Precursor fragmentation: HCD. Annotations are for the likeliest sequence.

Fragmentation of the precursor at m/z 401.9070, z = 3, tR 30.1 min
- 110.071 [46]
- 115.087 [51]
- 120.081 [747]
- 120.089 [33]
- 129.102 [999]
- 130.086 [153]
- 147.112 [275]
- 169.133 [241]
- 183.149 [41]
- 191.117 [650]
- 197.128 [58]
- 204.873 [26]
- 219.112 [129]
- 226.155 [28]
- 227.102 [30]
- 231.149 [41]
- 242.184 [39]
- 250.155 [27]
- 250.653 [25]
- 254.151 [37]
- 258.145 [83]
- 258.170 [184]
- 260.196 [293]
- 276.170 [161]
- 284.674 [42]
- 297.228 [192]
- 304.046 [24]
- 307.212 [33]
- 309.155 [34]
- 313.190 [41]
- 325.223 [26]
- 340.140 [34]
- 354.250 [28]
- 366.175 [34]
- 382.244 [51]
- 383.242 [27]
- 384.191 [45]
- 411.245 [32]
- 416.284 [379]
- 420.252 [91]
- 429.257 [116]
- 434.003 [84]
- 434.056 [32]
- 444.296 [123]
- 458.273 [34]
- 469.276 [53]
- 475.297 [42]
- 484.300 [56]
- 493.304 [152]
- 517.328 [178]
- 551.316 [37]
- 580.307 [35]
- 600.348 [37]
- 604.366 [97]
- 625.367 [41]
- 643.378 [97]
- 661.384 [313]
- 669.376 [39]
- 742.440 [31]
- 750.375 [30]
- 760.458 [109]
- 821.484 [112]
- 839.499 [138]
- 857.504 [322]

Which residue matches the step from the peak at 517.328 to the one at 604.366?
Subtraction gives 87.038, which matches the residue mass of serine (S) (87.032).

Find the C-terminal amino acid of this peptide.
Residue: lysine (K).

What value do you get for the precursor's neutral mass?
From (m/z − 1.00728) × 3 we get 1202.699 Da.

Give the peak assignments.
immonium F 120.08, y1-H2O 129.10, y1-NH3 130.09, y1 147.11, internal PV-CO 169.13, a2 191.12, internal PV 197.13, b2 219.11, internal KP 226.16, y2-H2O 242.18, internal PVG 254.15, internal TGV 258.15, y2 260.20, internal FK 276.17, internal KPV 325.22, internal KPVG 382.24, y4 416.28, y9-H2O++ 420.25, y9++ 429.26, y10-H2O++ 484.30, y10++ 493.30, y5 517.33, b6 600.35, y6 604.37, y7-H2O 643.38, y7 661.38, b7-H2O 669.38, y8-H2O 742.44, y8 760.46, y9-H2O 839.50, y9 857.50

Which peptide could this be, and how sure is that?
AFKPVGSTGVIK
Posterior probability: 0.99

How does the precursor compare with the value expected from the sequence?
Computed m/z 401.9080, giving -2.6 ppm error.

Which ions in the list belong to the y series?
y1, y2, y4, y5, y6, y7, y8, y9 and y10.

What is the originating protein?
PDZ and LIM domain protein 5 (PDLIM5, Q96HC4), residues 348 to 359.